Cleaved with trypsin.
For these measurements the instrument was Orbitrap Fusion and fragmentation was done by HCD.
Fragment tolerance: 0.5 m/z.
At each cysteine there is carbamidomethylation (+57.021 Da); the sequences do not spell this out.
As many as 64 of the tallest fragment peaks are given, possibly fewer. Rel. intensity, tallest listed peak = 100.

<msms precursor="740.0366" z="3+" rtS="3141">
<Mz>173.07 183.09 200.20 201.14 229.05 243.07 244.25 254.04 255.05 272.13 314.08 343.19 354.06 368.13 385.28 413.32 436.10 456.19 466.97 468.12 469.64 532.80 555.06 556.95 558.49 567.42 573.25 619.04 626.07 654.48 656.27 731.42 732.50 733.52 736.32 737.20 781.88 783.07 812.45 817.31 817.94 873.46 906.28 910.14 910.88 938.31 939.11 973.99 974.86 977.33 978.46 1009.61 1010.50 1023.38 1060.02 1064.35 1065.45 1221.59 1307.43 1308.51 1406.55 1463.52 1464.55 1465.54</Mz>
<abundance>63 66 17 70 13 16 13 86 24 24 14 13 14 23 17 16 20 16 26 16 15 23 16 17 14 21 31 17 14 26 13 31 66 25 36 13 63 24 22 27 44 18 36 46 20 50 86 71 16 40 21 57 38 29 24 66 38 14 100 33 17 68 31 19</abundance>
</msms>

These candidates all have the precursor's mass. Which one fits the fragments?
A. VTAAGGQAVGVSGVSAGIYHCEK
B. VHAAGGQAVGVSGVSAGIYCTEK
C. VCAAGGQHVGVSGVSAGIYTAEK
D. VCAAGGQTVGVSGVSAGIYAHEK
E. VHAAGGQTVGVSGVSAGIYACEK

Option A.

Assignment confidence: 99%
Fragment assignments: 173.07 [a2]; 183.09 [b2-H2O]; 201.14 [b2]; 229.05 [b6^2]; 254.04 [b3-H2O]; 272.13 [b3]; 343.19 [b4]; 436.10 [y3]; 456.19 [b11^2]; 469.64 [y13^3]; 532.80 [y9^2]; 555.06 [y4-H2O]; 573.25 [y4]; 626.07 [y19^3]; 654.48 [y12^2]; 656.27 [b8]; 732.50 [y14^2]; 736.32 [y5]; 737.20 [y5 iso1]; 781.88 [y15^2]; 812.45 [b10]; 817.31 [y16^2]; 906.28 [y7]; 910.14 [y18^2]; 938.31 [y19^2]; 973.99 [y20^2]; 977.33 [y8]; 978.46 [y8 iso1]; 1009.61 [y21^2]; 1060.02 [y22^2]; 1064.35 [y9]; 1065.45 [y9 iso1]; 1307.43 [y12]; 1308.51 [y12 iso1]; 1406.55 [y13]; 1463.52 [y14]; 1464.55 [y14 iso1]